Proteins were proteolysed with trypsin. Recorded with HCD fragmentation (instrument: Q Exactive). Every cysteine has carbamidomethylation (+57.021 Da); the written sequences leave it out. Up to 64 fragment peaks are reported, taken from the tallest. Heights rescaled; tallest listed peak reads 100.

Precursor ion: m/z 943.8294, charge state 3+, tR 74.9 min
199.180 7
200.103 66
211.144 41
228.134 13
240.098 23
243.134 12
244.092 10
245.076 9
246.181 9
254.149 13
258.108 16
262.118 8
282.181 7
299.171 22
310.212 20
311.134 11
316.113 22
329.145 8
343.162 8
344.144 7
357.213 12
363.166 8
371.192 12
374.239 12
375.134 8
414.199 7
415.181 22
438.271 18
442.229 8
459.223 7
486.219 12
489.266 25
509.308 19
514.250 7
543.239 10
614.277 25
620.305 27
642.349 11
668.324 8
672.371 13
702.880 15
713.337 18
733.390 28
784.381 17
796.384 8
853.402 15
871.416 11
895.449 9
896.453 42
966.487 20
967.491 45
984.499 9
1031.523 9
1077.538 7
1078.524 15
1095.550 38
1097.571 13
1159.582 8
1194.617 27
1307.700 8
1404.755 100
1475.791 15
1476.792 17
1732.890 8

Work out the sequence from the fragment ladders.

From precursor m/z 943.8294 and charge 3+, the neutral mass comes to 2828.466 Da.

Starting from water plus a proton (19.018), the y series reads from the C-terminus:
y2 246.181: +227.163 = a gap that fits K + V (order open)
y3 374.239: +128.058 = Q
y4 489.266: +115.027 = D
y5 620.305: +131.039 = M
y6 733.390: +113.085 = L/I
y7 896.453: +163.063 = Y
y8 967.491: +71.038 = A
y9 1095.550: +128.059 = Q
y10 1194.617: +99.067 = V
y11 1307.700: +113.083 = L/I
y12 1404.755: +97.055 = P
y13 1475.791: +71.036 = A
y15 1732.890: +257.099 = a gap that fits A + W, or C(+57.02) + P, or E + Q (order open)
What remains between the final y ion and the whole peptide (MH+)? 1096.58 = unidentified residues

b ions: N-terminus first, starting mass one proton (1.007):
b2 200.103: +199.096 = a gap that fits A + Q (order open)
b3 299.171: +99.068 = V
b4 414.199: +115.028 = D
b5 543.239: +129.040 = E
b6 614.277: +71.038 = A
b8 784.381: +170.104 = a gap that fits A + V, or G + L/I (order open)
b9 871.416: +87.035 = S
b10 984.499: +113.083 = L/I

From b 984.499, y 1732.890 and the neutral mass: 113.09 = L/I

The steps fix [gap 199.096]VDEA[gap 170.104]SLL[gap 257.099]APLVQAYLMDQ[gap 227.163], where a mass stands for residues that they leave open. L is written for L/I.

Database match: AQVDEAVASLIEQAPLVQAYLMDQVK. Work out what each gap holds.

AQ weighs 199.096, for the gap of 199.096.
VA weighs 170.106, for the gap of 170.104.
EQ weighs 257.101, for the gap of 257.099.
VK weighs 227.163, for the gap of 227.163.
The peptide's calculated mass is 2828.463 Da.

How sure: firm
Assigned peaks: 200.103 b2; 211.144 int(PL); 228.134 int(QV); 240.098 int(EQ-H2O); 243.134 int(IE); 244.092 int(DQ); 245.076 int(DE); 246.181 y2; 258.108 int(EQ); 282.181 int(APL); 299.171 b3; 310.212 int(PLV); 311.134 int(EQA-H2O); 316.113 int(DEA); 329.145 int(EQA); 343.162 int(QVD); 344.144 int(VDE); 357.213 y3-NH3; 363.166 int(QAY); 371.192 int(IEQ); 374.239 y3; 375.134 int(MDQ); 414.199 b4; 415.181 int(VDEA); 438.271 int(PLVQ); 442.229 int(IEQA); 489.266 y4; 509.308 int(PLVQA); 543.239 b5; 614.277 b6; 620.305 y5; 672.371 int(PLVQAY); 702.880 y12^2; 733.390 y6; 784.381 b8; 853.402 b9-H2O; 871.416 b9; 896.453 y7; 966.487 b10-H2O; 967.491 y8; 984.499 b10; 1077.538 y9-H2O; 1078.524 y9-NH3; 1095.550 y9; 1194.617 y10; 1307.700 y11; 1404.755 y12; 1475.791 y13; 1476.792 y13 isotope; 1732.890 y15